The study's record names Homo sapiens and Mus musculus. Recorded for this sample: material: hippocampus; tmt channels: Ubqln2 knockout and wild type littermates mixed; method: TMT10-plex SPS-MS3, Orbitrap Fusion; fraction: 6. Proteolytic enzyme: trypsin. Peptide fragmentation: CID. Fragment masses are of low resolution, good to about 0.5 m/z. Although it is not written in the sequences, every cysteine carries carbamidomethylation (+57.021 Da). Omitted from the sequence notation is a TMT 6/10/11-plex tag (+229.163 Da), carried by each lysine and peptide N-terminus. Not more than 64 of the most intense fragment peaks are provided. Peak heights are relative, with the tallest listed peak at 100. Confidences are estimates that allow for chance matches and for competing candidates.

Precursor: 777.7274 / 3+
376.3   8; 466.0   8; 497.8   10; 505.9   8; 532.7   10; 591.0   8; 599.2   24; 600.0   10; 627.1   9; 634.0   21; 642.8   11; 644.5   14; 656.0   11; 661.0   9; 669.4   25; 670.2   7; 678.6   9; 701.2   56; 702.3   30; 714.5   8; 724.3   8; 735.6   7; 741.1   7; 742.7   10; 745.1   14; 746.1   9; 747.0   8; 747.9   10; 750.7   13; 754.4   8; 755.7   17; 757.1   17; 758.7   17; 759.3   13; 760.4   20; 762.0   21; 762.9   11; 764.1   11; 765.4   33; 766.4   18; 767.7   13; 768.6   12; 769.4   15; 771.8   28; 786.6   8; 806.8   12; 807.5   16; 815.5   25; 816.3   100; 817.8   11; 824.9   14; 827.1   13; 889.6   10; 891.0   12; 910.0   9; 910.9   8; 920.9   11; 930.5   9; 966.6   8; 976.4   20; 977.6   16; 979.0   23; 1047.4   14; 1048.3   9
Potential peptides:
1. WLMLHTADSACDPNNK [95%]
Molecular formula: C95[13C]8H161N25[15N]2O30S2
Intensity explained: 28%
Bond coverage: 7 of 15
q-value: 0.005
Observed mass: 2330.160 Da
Order not shown by the fragments: W1-T6, A7-D8, P13-N15
Assignments:
376.3   8 "y1"; 466.0   8 "none"; 497.8   10 "none"; 505.9   8 "none"; 532.7   10 "none"; 591.0   8 "none"; 599.2   24 "b8++"; 600.0   10 "none"; 627.1   9 "none"; 634.0   21 "none"; 642.8   11 "b9++"; 644.5   14 "none"; 656.0   11 "none"; 661.0   9 "y10++"; 669.4   25 "none"; 670.2   7 "none"; 678.6   9 "none"; 701.2   56 "y4"; 702.3   30 "y4 isotope"; 714.5   8 "none"; 724.3   8 "none"; 735.6   7 "none"; 741.1   7 "none"; 742.7   10 "none"; 745.1   14 "none"; 746.1   9 "none"; 747.0   8 "none"; 747.9   10 "none"; 750.7   13 "none"; 754.4   8 "none"; 755.7   17 "none"; 757.1   17 "none"; 758.7   17 "none"; 759.3   13 "none"; 760.4   20 "none"; 762.0   21 "none"; 762.9   11 "none"; 764.1   11 "none"; 765.4   33 "none"; 766.4   18 "none"; 767.7   13 "none"; 768.6   12 "none"; 769.4   15 "none"; 771.8   28 "none"; 786.6   8 "none"; 806.8   12 "none"; 807.5   16 "none"; 815.5   25 "none"; 816.3   100 "y5"; 817.8   11 "none"; 824.9   14 "none"; 827.1   13 "none"; 889.6   10 "none"; 891.0   12 "none"; 910.0   9 "none"; 910.9   8 "none"; 920.9   11 "none"; 930.5   9 "none"; 966.6   8 "none"; 976.4   20 "y6"; 977.6   16 "none"; 979.0   23 "none"; 1047.4   14 "y7"; 1048.3   9 "y7 isotope"